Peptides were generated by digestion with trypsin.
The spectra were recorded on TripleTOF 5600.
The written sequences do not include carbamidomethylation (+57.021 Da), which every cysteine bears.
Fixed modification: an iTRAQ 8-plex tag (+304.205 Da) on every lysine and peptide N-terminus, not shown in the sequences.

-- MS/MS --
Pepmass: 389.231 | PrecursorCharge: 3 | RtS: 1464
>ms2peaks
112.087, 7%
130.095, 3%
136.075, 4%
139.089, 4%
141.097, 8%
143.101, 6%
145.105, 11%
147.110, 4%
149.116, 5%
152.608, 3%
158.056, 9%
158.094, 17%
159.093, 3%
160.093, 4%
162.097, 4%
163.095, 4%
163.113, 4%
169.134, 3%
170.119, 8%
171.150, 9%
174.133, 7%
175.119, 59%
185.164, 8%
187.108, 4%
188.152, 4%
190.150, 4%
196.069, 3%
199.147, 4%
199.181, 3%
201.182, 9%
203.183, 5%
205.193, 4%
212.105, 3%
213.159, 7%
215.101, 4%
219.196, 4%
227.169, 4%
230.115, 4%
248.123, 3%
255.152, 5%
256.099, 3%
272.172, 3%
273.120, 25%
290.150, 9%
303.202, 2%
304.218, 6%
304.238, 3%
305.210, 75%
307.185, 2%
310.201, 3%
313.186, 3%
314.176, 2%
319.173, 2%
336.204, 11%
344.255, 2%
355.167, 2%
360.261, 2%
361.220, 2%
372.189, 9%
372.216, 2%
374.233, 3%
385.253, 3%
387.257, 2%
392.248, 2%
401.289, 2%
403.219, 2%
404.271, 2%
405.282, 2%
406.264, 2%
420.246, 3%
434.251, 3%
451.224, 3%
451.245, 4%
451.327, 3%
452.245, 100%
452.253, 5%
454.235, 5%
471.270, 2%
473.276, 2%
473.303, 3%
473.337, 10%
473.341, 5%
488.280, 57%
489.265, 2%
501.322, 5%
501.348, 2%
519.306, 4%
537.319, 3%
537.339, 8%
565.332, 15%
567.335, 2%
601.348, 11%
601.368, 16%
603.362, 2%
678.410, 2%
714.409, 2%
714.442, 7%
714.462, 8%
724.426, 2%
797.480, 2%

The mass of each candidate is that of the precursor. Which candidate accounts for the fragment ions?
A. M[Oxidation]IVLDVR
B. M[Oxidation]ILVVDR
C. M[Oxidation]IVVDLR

B, sequence M[Oxidation]ILVVDR. How many b and y ions does each candidate match? 5 for A, 8 for B and 5 for C.

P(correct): 95%
Ions assigned: {"b1": 452.245, "whole tag": 305.210, "y1": 175.119, "y4": 488.280, "y2-NH3": 273.120, "y1-NH3": 158.094, "y5": 601.368, "b2": 565.332, "y2": 290.150, "y3-NH3": 372.189, "a2": 537.339, "int. LV-CO": 185.164, "int. LV": 213.159, "Imm-R-NH3": 112.087, "y6": 714.442, "int. VD": 215.101, "int. VD-CO": 187.108, "b3": 678.410}